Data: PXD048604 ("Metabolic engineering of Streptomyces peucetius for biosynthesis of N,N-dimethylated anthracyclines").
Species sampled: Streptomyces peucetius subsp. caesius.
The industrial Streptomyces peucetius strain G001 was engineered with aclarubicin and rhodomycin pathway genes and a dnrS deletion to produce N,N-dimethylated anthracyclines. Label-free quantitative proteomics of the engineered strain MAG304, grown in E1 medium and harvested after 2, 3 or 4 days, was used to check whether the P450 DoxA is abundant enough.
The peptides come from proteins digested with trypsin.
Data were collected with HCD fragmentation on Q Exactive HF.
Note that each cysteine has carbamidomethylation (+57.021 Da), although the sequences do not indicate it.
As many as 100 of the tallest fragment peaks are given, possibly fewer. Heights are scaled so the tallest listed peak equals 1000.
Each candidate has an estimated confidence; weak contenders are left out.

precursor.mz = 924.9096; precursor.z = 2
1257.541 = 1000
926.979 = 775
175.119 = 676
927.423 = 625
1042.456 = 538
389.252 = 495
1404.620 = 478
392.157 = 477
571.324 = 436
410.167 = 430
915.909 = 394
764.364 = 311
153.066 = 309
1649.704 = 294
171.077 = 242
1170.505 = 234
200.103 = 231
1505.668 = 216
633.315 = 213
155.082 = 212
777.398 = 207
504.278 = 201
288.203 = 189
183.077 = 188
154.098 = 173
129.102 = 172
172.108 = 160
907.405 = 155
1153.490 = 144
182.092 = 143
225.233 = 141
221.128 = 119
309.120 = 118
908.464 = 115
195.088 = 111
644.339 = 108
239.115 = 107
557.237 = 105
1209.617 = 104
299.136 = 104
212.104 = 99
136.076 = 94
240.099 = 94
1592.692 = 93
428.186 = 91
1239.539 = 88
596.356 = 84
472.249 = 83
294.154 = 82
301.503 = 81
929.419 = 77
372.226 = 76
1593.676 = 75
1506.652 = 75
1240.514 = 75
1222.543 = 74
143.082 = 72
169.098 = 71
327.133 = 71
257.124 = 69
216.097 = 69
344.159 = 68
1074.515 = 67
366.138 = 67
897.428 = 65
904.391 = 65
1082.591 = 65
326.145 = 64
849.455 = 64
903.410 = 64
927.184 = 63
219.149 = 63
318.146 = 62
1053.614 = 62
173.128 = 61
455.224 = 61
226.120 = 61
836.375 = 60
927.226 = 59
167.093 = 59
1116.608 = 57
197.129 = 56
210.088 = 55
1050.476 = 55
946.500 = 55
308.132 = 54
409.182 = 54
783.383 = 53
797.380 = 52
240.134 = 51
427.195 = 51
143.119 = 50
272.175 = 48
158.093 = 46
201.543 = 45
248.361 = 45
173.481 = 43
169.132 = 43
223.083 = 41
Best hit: QAGSTFSQDYMEDTLR
Chance of being right: 99%
Formula: C77H117N21O30S | Monoisotopic mass: 1847.7996 Da | Error: +2.7 ppm | Share of listed intensity explained: 52% | Backbone bonds with an ion: 14 of 15 | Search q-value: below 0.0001 | Protein match: NAD-glutamate dehydrogenase (OGH68_13615, A0ABY6I991) | Protein's organism: Streptomyces peucetius | Precursor neutral mass: 1847.805 Da | Residues the ladder does not order: Q1-A2
Peaks accounted for: 175.119 -> y1 +R, 288.203 -> y2 +L, 389.252 -> y3 +T, 504.278 -> y4 +D, 633.315 -> y5 +E, 764.364 -> y6 +M, 927.423 -> y7 +Y, 1042.456 -> y8 +D, 1170.505 -> y9 +Q, 1257.541 -> y10 +S, 1404.620 -> y11 +F, 1505.668 -> y12 +T, 1592.692 -> y13 +S, 1649.704 -> y14 +G, 200.103 -> b2 +QA, 257.124 -> b3 +G, 344.159 -> b4 +S, 158.093 -> y1-NH3, 372.226 -> y3-NH3, 1153.490 -> y9-NH3, 1239.539 -> y10-H2O, 1240.514 -> y10-NH3, 182.092 -> b2-H2O, 183.077 -> b2-NH3, 239.115 -> b3-H2O, 240.099 -> b3-NH3, 326.145 -> b4-H2O, 327.133 -> b4-NH3, 427.195 -> b5-H2O, 428.186 -> b5-NH3, 904.391 -> b9-H2O, 172.108 -> a2, 915.909 -> precursor-H2O^2+, 216.097 -> internal SQ, 136.076 -> imm(Y)